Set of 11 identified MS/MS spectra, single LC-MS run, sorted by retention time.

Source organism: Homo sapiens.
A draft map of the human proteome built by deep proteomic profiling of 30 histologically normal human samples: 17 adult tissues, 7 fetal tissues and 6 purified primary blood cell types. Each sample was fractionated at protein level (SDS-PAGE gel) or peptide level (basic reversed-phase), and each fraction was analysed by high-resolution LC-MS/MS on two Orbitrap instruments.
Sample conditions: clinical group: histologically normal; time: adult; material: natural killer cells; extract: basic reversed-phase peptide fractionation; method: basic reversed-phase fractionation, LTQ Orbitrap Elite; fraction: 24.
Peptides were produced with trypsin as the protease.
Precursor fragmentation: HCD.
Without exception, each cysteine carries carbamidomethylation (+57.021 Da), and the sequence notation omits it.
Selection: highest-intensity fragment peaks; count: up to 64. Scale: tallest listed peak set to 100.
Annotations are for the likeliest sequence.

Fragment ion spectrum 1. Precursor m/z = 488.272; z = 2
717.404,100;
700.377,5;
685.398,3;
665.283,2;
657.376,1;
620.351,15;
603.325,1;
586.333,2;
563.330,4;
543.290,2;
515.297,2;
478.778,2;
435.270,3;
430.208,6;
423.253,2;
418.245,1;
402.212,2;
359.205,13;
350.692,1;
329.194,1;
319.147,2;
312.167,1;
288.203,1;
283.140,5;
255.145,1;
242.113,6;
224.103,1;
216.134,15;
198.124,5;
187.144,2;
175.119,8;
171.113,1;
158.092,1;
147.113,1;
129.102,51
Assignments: 175.12 (y1 +R), 288.20 (y2 +I), 435.27 (y3 +F), 563.33 (y4 +Q), 620.35 (y5 +G), 717.40 (y6 +P), 359.21 (y6^2), 423.25 (y7^2 +K), 158.09 (y1-NH3), 418.25 (y3-NH3), 603.33 (y5-NH3), 700.38 (y6-NH3), 350.69 (y6-NH3^2), 242.11 (b2-NH3), 283.14 (internal-PGQ), 430.21 (internal-PGQF), 543.29 (internal-PGQFI)
Peptide candidates: {"(carb)-SKPGQFIR": "firm"}
Molecular formula: C43H70N14O12
Explained intensity: 65%
Protein match: Na(+)/H(+) exchange regulatory cofactor NHE-RF1 (NHERF1, O14745)
Observed mass: 974.529 Da
Order not shown by the fragments: none

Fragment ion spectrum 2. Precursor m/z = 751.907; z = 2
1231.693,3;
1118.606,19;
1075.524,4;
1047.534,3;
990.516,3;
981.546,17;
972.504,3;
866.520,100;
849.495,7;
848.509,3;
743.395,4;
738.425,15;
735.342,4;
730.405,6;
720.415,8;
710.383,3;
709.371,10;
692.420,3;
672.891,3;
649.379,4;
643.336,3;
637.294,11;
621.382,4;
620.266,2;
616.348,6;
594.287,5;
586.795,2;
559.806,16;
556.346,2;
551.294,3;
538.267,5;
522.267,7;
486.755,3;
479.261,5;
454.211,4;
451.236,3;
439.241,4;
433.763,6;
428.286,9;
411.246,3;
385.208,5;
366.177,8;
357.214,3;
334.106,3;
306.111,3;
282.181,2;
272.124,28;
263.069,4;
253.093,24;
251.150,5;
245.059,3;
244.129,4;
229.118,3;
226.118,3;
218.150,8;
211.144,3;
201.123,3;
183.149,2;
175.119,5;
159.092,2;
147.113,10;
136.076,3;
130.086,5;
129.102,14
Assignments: 147.11 (y1 +K), 218.15 (y2 +A), 428.29 (y4 +PL), 556.35 (y6 +GA), 866.52 (y9 +PGR), 433.76 (y9^2), 981.55 (y10 +D), 1118.61 (y11 +H), 559.81 (y11^2), 1231.69 (y12 +I), 616.35 (y12^2), 672.89 (y13^2 +I), 272.12 (b2 +(carb)-DI), 385.21 (b3 +I), 522.27 (b4 +H), 637.29 (b5 +D), 1075.52 (b10), 538.27 (b10^2), 586.80 (b11^2 +P), 643.34 (b12^2 +L), 129.10 (y1-H2O), 130.09 (y1-NH3), 201.12 (y2-NH3), 849.50 (y9-NH3), 551.29 (y11-NH3^2), 244.13 (a2), 357.21 (a3), 1047.53 (a10), 743.40 (precursor-NH3^2), 183.15 (internal-PL-CO), 211.14 (internal-PL), 226.12 (internal-GAP), 251.15 (internal-IH), 253.09 (internal-HD), 282.18 (internal-APL), 366.18 (internal-IHD), 439.24 (internal-PGRGA), 479.26 (internal-IIHD)
Peptide candidates: {"(carb)-DIIHDPGRGAPLAK": "firm"}
Molecular formula: C65H107N21O20
Explained intensity: 77%
Protein match: Large ribosomal subunit protein uL2 (RPL8, P62917)
Observed mass: 1501.799 Da
Order not shown by the fragments: P6-R8, G9-A10

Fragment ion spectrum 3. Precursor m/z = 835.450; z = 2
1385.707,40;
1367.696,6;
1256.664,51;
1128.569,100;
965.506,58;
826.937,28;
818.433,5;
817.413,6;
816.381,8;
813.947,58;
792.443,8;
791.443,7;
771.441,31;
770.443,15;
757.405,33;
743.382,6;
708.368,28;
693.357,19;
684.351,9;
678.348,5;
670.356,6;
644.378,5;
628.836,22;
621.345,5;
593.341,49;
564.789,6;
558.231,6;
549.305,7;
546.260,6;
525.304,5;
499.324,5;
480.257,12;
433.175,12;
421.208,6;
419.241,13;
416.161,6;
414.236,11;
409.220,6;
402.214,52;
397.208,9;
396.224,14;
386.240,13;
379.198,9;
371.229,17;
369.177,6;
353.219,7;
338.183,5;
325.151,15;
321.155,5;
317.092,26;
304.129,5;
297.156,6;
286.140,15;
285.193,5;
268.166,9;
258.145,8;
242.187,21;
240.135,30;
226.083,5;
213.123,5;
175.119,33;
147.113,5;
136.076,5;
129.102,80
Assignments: 175.12 (y1 +R), 338.18 (y2 +Y), 409.22 (y3 +A), 480.26 (y4 +A), 593.34 (y5 +I), 708.37 (y6 +D), 965.51 (y8 +EK), 1128.57 (y9 +Y), 564.79 (y9^2), 1256.66 (y10 +K), 628.84 (y10^2), 1385.71 (y11 +E), 693.36 (y11^2), 757.41 (y12^2 +K), 285.19 (b2 +(carb)-LK), 414.24 (b3 +E), 321.16 (y2-NH3), 1367.70 (y11-H2O), 684.35 (y11-H2O^2), 268.17 (b2-NH3), 396.22 (b3-H2O), 397.21 (b3-NH3), 525.30 (b4-NH3), 817.41 (b6-NH3), 129.10 (a1), 386.24 (a3), 826.94 (precursor-NH3^2), 240.14 (internal-KE-H2O), 258.15 (internal-KE), 421.21 (internal-EKY), 549.31 (internal-KEKY), 136.08 (Imm-Y)
Peptide candidates: {"(carb)-LKEKYEKDIAAYR": "firm"}
Molecular formula: C75H120N20O23
Explained intensity: 64%
Observed mass: 1668.885 Da
Order not shown by the fragments: E6-K7

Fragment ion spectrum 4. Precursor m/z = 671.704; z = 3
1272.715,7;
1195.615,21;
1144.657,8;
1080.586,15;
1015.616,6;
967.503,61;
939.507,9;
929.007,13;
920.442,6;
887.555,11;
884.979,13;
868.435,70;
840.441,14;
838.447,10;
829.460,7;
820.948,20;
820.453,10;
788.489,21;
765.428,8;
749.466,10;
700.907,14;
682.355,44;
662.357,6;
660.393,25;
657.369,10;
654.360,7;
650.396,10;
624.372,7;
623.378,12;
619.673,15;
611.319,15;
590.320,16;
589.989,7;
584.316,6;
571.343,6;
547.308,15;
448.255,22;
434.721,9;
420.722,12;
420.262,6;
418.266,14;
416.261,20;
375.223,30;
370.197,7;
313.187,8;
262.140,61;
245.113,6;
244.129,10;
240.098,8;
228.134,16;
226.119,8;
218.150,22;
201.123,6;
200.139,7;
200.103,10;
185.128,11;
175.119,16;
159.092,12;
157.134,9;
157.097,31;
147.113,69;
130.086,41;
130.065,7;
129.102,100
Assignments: 147.11 (y1 +K), 218.15 (y2 +A), 418.27 (y4 +SL), 547.31 (y5 +E), 660.39 (y6 +I), 788.49 (y7 +K), 887.56 (y8 +V), 1015.62 (y9 +Q), 1144.66 (y10 +E), 1272.72 (y11 +Q), 700.91 (y12^2 +K), 765.43 (y13^2 +E), 829.46 (y14^2 +Q), 929.01 (y16^2 +AQ), 619.67 (y16^3), 157.10 (b1 +(carb)-L), 228.13 (b2 +A), 130.09 (y1-NH3), 201.12 (y2-NH3), 820.45 (y14-H2O^2), 820.95 (y14-NH3^2), 884.98 (y15-NH3^2), 129.10 (a1), 200.14 (a2), 157.13 (internal-LA-CO), 185.13 (internal-LA), 200.10 (internal-AQ)
Peptide candidates: {"(carb)-LAQQEKQEQVKIESLAK": "firm"}
Molecular formula: C86H149N25O30
Explained intensity: 47%
Protein match: MICOS complex subunit MIC60 (IMMT, Q16891)
Observed mass: 2012.090 Da
Order not shown by the fragments: S14-L15

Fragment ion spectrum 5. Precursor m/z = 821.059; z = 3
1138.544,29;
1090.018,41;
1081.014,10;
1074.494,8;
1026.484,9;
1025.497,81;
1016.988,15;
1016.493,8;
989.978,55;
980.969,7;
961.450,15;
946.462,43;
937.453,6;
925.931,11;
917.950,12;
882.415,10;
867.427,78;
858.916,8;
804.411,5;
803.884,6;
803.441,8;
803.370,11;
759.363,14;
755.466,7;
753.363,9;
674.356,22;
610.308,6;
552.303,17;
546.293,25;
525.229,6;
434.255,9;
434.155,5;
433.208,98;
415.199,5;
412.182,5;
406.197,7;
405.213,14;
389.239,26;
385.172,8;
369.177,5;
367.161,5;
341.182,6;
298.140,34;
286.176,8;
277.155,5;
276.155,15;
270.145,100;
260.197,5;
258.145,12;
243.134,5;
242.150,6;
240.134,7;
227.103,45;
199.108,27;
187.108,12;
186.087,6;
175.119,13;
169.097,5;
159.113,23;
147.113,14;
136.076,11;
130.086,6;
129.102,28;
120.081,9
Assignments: 147.11 (y1 +K), 434.26 (y3 +MR), 674.36 (y11^2), 867.43 (y15^2), 917.95 (y16^2 +T), 946.46 (y17^2 +G), 989.98 (y18^2 +S), 1025.50 (y19^2 +A), 1090.02 (y20^2 +E), 1138.54 (y21^2 +P), 759.36 (y21^3), 186.09 (b2 +(carb)-AA), 412.18 (b4 +PE), 129.10 (y1-H2O), 130.09 (y1-NH3), 803.37 (y6-H2O), 858.92 (y15-NH3^2), 937.45 (y17-H2O^2), 980.97 (y18-H2O^2), 1016.49 (y19-H2O^2), 1016.99 (y19-NH3^2), 1081.01 (y20-H2O^2), 240.13 (internal-AVS-H2O), 258.15 (internal-AVS), 298.14 (internal-APE), 369.18 (internal-APEA), 385.17 (internal-PEAS)
Peptide candidates: {"(carb)-AAPEASGTPSSDAVSRLEEEMRK": "good"}
Molecular formula: C99H165N31O40S
Explained intensity: 49%
Protein match: Coronin-1A (CORO1A, P31146)
Observed mass: 2460.155 Da
Order not shown by the fragments: A1-A2, P9-D12, A13-E20, M21-R22

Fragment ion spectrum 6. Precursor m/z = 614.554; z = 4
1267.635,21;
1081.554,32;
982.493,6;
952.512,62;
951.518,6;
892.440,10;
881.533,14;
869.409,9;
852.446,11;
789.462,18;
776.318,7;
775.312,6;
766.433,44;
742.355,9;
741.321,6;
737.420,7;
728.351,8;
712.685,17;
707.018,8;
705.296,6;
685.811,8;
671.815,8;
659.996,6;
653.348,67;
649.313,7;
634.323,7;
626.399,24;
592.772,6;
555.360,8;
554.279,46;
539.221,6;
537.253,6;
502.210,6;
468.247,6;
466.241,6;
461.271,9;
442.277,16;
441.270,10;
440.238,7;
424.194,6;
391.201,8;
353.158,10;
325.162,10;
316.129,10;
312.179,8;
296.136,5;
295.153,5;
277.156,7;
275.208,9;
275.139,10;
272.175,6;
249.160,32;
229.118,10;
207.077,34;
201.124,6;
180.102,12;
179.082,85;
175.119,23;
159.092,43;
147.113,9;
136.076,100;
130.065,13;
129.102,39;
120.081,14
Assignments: 175.12 (y1 +R), 312.18 (y2 +H), 440.24 (y3 +Q), 554.28 (y4 +N), 653.35 (y5 +V), 766.43 (y6 +L), 952.51 (y7 +W), 1081.55 (y8 +E), 1267.64 (y9 +W), 634.32 (y9^2), 892.44 (y14^2), 660.00 (y16^3 +GH), 712.69 (y18^3 +GT), 207.08 (b1 +(carb)-Y), 295.15 (y2-NH3), 537.25 (y4-NH3), 468.25 (y7-NH3^2), 179.08 (a1), 296.14 (internal-TGH), 316.13 (internal-WE), 353.16 (internal-GTGH), 502.21 (internal-WEW), 136.08 (Imm-Y), 159.09 (Imm-W)
Peptide candidates: {"(carb)-YIGTGHADTTKWEWLVNQHR": "firm"}
Molecular formula: C110H159N33O32
Explained intensity: 61%
Protein match: Splicing factor 3B subunit 5 (SF3B5, Q9BWJ5)
Observed mass: 2454.187 Da
Order not shown by the fragments: G3-T4, G5-H6, A7-K11

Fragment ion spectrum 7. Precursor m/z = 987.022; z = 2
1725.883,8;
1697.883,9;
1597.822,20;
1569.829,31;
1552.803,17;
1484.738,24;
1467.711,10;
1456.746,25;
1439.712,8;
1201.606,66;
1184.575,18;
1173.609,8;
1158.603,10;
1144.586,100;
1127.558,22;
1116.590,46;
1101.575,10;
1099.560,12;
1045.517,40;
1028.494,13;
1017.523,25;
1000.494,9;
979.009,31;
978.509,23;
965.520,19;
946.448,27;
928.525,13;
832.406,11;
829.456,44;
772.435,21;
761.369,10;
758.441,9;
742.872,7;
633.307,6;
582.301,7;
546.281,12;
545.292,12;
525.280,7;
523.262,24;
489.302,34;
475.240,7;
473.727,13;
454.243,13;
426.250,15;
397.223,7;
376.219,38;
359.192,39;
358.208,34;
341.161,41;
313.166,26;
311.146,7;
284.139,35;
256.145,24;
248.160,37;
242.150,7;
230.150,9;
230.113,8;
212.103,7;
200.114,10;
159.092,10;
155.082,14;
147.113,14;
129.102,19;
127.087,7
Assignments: 147.11 (y1 +K), 248.16 (y2 +T), 376.22 (y3 +Q), 489.30 (y4 +I), 772.44 (y6 +PW), 829.46 (y7 +G), 928.53 (y8 +V), 200.11 (b1 +(carb)-R), 475.24 (b3 +QF), 546.28 (b4 +A), 633.31 (b5 +S), 761.37 (b6 +Q), 832.41 (b7 +A), 946.45 (b8 +N), 473.73 (b8^2), 1045.52 (b9 +V), 523.26 (b9^2), 1144.59 (b10 +V), 1201.61 (b11 +G), 1484.74 (b13 +PW), 742.87 (b13^2), 1597.82 (b14 +I), 1725.88 (b15 +Q), 129.10 (y1-H2O), 230.15 (y2-H2O), 358.21 (y3-H2O), 359.19 (y3-NH3), 311.15 (b2-NH3), 1028.49 (b9-NH3), 1127.56 (b10-NH3), 1184.58 (b11-NH3), 1467.71 (b13-NH3), 1017.52 (a9), 1116.59 (a10), 1173.61 (a11), 1456.75 (a13), 1569.83 (a14), 1697.88 (a15), 978.51 (precursor-NH3^2), 127.09 (internal-GP-CO), 155.08 (internal-GP), 212.10 (internal-QT-H2O), 230.11 (internal-QT), 242.15 (internal-IQ), 256.15 (internal-PW-CO), 284.14 (internal-PW), 341.16 (internal-GPW), 397.22 (internal-PWI), 454.24 (internal-GPWI), 525.28 (internal-PWIQ), 159.09 (Imm-W), 979.01 (precursor-NH3^2 13C)
Peptide candidates: {"(carb)-RQFASQANVVGPWIQTK": "firm"}
Molecular formula: C88H137N27O25
Explained intensity: 88%
Protein match: Alpha-actinin-4 (ACTN4, O43707)
Observed mass: 1972.029 Da
Order not shown by the fragments: Q2-F3, P12-W13

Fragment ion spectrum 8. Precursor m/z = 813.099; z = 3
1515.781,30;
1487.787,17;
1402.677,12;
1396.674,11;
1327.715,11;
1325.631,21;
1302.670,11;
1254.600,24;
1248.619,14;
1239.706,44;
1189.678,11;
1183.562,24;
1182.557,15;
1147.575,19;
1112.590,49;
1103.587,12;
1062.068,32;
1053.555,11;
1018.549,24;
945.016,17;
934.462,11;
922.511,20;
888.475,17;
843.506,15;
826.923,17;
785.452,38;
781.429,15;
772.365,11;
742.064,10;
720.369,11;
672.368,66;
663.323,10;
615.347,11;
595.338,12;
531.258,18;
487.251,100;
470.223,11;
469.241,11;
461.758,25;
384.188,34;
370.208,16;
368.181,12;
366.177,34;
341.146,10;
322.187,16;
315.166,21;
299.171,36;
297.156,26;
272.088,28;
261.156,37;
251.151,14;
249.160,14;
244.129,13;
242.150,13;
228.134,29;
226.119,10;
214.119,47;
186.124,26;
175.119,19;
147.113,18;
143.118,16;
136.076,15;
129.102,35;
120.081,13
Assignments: 147.11 (y1 +K), 261.16 (y2 +N), 487.25 (y4 +PE), 244.13 (y4^2), 615.35 (y5 +K), 672.37 (y6 +G), 785.45 (y7 +I), 922.51 (y8 +H), 461.76 (y8^2), 1189.68 (y11 +PGL), 595.34 (y11^2), 781.43 (y14^2 +RDT), 888.48 (y16^2 +VD), 945.02 (y17^2 +L), 1018.55 (y18^2 +F), 1062.07 (y19^2 +S), 1112.59 (y20^2 +T), 742.06 (y20^3), 214.12 (b2 +(carb)-GI), 315.17 (b3 +T), 1147.58 (b10), 1248.62 (b11 +T), 1515.78 (b14 +PGL), 826.92 (b15^2 +H), 129.10 (y1-H2O), 469.24 (y4-H2O), 470.22 (y4-NH3), 299.17 (y5-H2O^2), 1053.56 (y19-NH3^2), 1103.59 (y20-H2O^2), 297.16 (b3-H2O), 384.19 (b4-H2O), 531.26 (b5-H2O), 186.12 (a2), 1487.79 (a14), 251.15 (internal-LH), 341.15 (internal-PEN), 120.08 (Imm-F)
Peptide candidates: {"(carb)-GITSFLVDRDTPGLHIGKPENK": "firm"}
Molecular formula: C107H173N31O34
Explained intensity: 67%
Protein match: Short/branched chain specific acyl-CoA dehydrogenase, mitochondrial (ACADSB, P45954)
Observed mass: 2436.275 Da
Order not shown by the fragments: G1-I2, V7-D8, R9-D10, P12-L14, P19-E20

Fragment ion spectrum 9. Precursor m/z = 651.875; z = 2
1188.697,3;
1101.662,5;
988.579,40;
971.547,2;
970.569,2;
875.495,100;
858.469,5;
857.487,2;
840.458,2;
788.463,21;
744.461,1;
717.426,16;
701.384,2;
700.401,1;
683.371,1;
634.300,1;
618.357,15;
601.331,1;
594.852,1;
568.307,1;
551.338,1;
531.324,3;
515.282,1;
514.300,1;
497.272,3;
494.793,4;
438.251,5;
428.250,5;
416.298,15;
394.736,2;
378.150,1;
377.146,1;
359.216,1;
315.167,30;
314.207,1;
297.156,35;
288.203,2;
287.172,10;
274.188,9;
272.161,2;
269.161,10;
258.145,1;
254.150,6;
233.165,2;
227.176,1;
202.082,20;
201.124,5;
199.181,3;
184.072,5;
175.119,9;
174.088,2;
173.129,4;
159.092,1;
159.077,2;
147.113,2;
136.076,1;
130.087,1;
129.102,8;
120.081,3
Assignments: 175.12 (y1 +R), 288.20 (y2 +L), 416.30 (y3 +K), 531.32 (y4 +D), 618.36 (y5 +S), 717.43 (y6 +V), 359.22 (y6^2), 788.46 (y7 +A), 394.74 (y7^2), 875.50 (y8 +S), 438.25 (y8^2), 988.58 (y9 +I), 494.79 (y9^2), 1101.66 (y10 +L), 551.34 (y10^2), 1188.70 (y11 +S), 594.85 (y11^2), 202.08 (b2 +(carb)-AS), 315.17 (b3 +L), 428.25 (b4 +I), 515.28 (b5 +S), 514.30 (y4-NH3), 601.33 (y5-NH3), 700.40 (y6-NH3), 857.49 (y8-H2O), 858.47 (y8-NH3), 970.57 (y9-H2O), 971.55 (y9-NH3), 184.07 (b2-H2O), 297.16 (b3-H2O), 497.27 (b5-H2O), 568.31 (b6-H2O), 174.09 (a2), 287.17 (a3), 159.08 (internal-SA), 173.13 (internal-SL-CO), 199.18 (internal-LI-CO), 201.12 (internal-SL), 227.18 (internal-LI), 254.15 (internal-ISA-H2O), 258.15 (internal-SAV), 272.16 (internal-ISA), 314.21 (internal-SLI)
Peptide candidates: {"(carb)-ASLISAVSDKLR": "firm"}
Molecular formula: C55H99N17O19
Explained intensity: 89%
Protein match: Tumor susceptibility gene 101 protein (TSG101, Q99816)
Observed mass: 1301.735 Da
Order not shown by the fragments: none

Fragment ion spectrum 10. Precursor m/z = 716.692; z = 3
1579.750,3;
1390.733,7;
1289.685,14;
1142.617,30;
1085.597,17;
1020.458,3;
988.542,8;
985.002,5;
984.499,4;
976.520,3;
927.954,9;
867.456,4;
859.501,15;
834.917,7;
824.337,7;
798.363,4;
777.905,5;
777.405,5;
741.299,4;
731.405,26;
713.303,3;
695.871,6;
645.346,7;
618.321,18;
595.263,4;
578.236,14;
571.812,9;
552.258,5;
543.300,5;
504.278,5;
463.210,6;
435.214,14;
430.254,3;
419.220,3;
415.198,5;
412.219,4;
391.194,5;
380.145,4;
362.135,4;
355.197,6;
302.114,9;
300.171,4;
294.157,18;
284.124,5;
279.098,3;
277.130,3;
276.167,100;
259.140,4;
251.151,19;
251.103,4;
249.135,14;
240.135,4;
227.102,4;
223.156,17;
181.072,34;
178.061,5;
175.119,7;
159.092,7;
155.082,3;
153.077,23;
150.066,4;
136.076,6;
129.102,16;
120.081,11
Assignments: 175.12 (y1 +R), 276.17 (y2 +T), 391.19 (y3 +D), 504.28 (y4 +I), 618.32 (y5 +N), 731.41 (y6 +L), 859.50 (y7 +K), 430.25 (y7^2), 988.54 (y8 +E), 1085.60 (y9 +P), 543.30 (y9^2), 1142.62 (y10 +G), 571.81 (y10^2), 1289.69 (y11 +F), 645.35 (y11^2), 1390.73 (y12 +T), 695.87 (y12^2), 777.41 (y13^2 +Y), 834.92 (y14^2 +D), 927.95 (y15^2 +W), 984.50 (y16^2 +L), 181.07 (b1 +(carb)-H), 294.16 (b2 +L), 595.26 (b4 +WD), 259.14 (y2-NH3), 153.08 (a1), 155.08 (internal-GP), 227.10 (internal-PE), 251.10 (internal-DY-CO), 279.10 (internal-DY), 284.12 (internal-GPE), 300.17 (internal-LW), 302.11 (internal-WD), 355.20 (internal-PEK), 362.14 (internal-DYT-H2O), 380.15 (internal-DYT), 412.22 (internal-GPEK), 415.20 (internal-LWD), 120.08 (Imm-F), 136.08 (Imm-Y), 159.09 (Imm-W), 777.91 (y13^2 13C), 985.00 (y16^2 13C)
Peptide candidates: {"(carb)-HLWDYTFGPEKLNIDTR": "firm"}
Molecular formula: C98H142N26O29
Explained intensity: 76%
Protein match: Actin-related protein 2 (ACTR2, P61160)
Observed mass: 2147.054 Da
Order not shown by the fragments: none

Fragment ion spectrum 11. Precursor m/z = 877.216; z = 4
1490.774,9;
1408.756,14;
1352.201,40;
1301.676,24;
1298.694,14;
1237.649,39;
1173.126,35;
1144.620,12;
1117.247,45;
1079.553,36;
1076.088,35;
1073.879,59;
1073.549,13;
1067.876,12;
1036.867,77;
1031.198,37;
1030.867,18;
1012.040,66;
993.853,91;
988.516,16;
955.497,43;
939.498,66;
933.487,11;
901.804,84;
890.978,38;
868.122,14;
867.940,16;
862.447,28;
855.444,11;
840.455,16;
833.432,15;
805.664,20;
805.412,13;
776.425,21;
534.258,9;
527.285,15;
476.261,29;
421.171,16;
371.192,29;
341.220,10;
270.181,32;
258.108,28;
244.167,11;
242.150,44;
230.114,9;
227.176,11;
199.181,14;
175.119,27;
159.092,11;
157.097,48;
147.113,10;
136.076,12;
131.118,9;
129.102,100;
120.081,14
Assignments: 175.12 (y1 +R), 833.43 (y7), 1298.69 (y12), 776.43 (y14^2 +PR), 840.46 (y16^2 +GA), 890.98 (y17^2 +T), 955.50 (y18^2 +E), 1012.04 (y19^2 +L), 1076.09 (y20^2 +K), 1144.62 (y21^2 +H), 1173.13 (y22^2 +G), 1237.65 (y23^2 +E), 1301.68 (y24^2 +Q), 868.12 (y24^3), 1352.20 (y25^2 +T), 901.80 (y25^3), 1408.76 (y26^2 +I), 939.50 (y26^3), 993.85 (y27^3 +Y), 1036.87 (y28^3 +E), 1079.55 (y29^3 +Q), 1117.25 (y30^3 +L), 157.10 (b1 +(carb)-I), 270.18 (b2 +L), 527.29 (b4 +QE), 129.10 (a1), 230.11 (internal-TQ), 242.15 (internal-LQ), 258.11 (internal-QE), 371.19 (internal-LQE), 421.17 (internal-QEY), 534.26 (internal-LQEY), 136.08 (Imm-Y), 159.09 (Imm-W)
Peptide candidates: {"(carb)-ILQEYITQEGHKLETGAPRPPATVTNAVSWR": "firm"}
Molecular formula: C155H245N45O48
Explained intensity: 77%
Protein match: AP-1 complex subunit mu-1 (AP1M1, Q9BXS5)
Observed mass: 3504.835 Da
Order not shown by the fragments: G16-A17, P18-R19, P20-V24, T25-W30